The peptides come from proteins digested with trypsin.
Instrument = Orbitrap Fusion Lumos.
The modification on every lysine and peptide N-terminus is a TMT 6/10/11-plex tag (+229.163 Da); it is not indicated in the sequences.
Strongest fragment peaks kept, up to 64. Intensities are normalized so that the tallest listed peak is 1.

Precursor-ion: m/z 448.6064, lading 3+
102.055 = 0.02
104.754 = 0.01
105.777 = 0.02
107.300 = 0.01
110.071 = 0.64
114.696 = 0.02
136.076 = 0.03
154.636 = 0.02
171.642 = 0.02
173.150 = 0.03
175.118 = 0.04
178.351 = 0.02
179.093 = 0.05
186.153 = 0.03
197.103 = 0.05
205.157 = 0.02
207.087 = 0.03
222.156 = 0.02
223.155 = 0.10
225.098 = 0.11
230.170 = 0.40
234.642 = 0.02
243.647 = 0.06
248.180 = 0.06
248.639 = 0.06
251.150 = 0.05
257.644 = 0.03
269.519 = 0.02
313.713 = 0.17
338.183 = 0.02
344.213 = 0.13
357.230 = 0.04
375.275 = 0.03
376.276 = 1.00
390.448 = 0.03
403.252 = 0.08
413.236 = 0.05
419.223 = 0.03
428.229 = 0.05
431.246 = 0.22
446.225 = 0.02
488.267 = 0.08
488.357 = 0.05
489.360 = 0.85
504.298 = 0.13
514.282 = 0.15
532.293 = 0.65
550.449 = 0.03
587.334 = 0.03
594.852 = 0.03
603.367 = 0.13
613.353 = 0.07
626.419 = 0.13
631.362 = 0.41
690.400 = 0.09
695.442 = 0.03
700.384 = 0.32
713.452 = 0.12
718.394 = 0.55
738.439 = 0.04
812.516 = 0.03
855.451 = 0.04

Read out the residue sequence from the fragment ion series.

With a charge of 3+, the precursor at m/z 448.6064 amounts to 1342.797 Da as a neutral molecule.

y ions: C-terminus first, starting mass water plus a proton (19.018):
y1 376.276: +357.258 = K(+229.16)
y2 489.360: +113.084 = L/I
y3 626.419: +137.059 = H
y4 713.452: +87.033 = S
y5 812.516: +99.064 = V
Last y -> MH+ (whole peptide): 531.29 = a stretch of undetermined residues

b series from the N-terminal end, starting value H+ (1.007):
b1 344.213: +343.206 = N with the terminal +229.16
b2 431.246: +87.033 = S
b3 532.293: +101.047 = T
b4 631.362: +99.069 = V
b5 718.394: +87.032 = S
b6 855.451: +137.057 = H
Spacing between the final b ion and MH+ minus water: 470.34 = a gap consistent with K(+229.16) + L/I

We match the spectrum to NSTVSHIK, calculated mass 1342.797 Da. The mass differences alone cannot distinguish L from I.

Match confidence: almost certain
Annotation: immonium H = 110.07 | internal-SH-CO = 197.10 | internal-SH-H2O = 207.09 | internal-HI-CO = 223.16 | internal-SH = 225.10 | cleaved tag = 230.17 | internal-HI = 251.15 | y3^2+ = 313.71 | internal-SHI = 338.18 | b1 = 344.21 | y4^2+ = 357.23 | y1 = 376.28 | a2 = 403.25 | b2-H2O = 413.24 | b6-H2O^2+ = 419.22 | b6^2+ = 428.23 | b2 = 431.25 | y2 = 489.36 | a3 = 504.30 | b3-H2O = 514.28 | b3 = 532.29 | a4 = 603.37 | b4-H2O = 613.35 | y3 = 626.42 | b4 = 631.36 | a5 = 690.40 | y4-H2O = 695.44 | b5-H2O = 700.38 | y4 = 713.45 | b5 = 718.39 | y5 = 812.52 | b6 = 855.45